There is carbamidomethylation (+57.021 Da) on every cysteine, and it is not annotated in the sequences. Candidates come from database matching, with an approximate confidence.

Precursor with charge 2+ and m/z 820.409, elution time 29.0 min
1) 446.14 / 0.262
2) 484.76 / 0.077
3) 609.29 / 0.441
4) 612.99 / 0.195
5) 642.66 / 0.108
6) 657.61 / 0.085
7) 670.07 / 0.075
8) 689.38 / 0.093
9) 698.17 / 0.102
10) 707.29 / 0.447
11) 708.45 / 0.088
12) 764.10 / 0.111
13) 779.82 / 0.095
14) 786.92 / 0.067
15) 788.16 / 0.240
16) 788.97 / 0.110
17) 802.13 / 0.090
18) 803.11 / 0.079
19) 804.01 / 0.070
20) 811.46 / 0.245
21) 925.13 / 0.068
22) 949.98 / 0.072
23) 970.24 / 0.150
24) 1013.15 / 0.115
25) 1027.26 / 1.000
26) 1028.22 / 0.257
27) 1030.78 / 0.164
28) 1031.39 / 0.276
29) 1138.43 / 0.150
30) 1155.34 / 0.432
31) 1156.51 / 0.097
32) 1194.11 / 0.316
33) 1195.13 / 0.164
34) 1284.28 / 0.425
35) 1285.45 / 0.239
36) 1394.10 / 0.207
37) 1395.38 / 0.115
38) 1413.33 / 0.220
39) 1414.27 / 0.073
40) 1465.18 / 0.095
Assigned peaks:
446.14: y4
609.29: y5 +Y
970.24: y8 +M(+15.99)DV
1027.26: y9 +G
1155.34: y10 +Q
1284.28: y11 +E
642.66: y11(2+)
1413.33: y12 +E
707.29: y12(2+)
764.10: y13(2+) +L
612.99: b5
670.07: b6 +G
1031.39: b9 +M(+15.99)DV
1194.11: b10 +Y
1138.43: y10-17
1395.38: y12-18
698.17: y12-18(2+)
1013.15: b9-18
811.46: p-18(2+)
1028.22: y9 13C
1156.51: y10 13C
1195.13: b10 13C
1285.45: y11 13C
1414.27: y12 13C
Peptide: ILEEQGM(+15.99)DVYSLAR
Confidence in the match: firm
Modifications: oxidation on M7
Explained intensity: 78%
Cleavages seen: 8 of 13
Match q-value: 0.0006
Organism: Trichococcus patagoniensis
Measured neutral mass: 1638.803 Da

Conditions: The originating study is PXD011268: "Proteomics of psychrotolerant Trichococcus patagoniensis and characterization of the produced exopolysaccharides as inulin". The analysed material came from Trichococcus patagoniensis. Sample details: strain: DSM 18806T; material: cells; treatment: growth at 0 °C; extract: French press lysate, in-gel tryptic digest; fraction: gel slice d. Protein cleavage by trypsin. The fragmentation method was CID, and the measurements were made on LTQ Orbitrap. Low-resolution MS/MS; allow 0.5 m/z on fragment masses.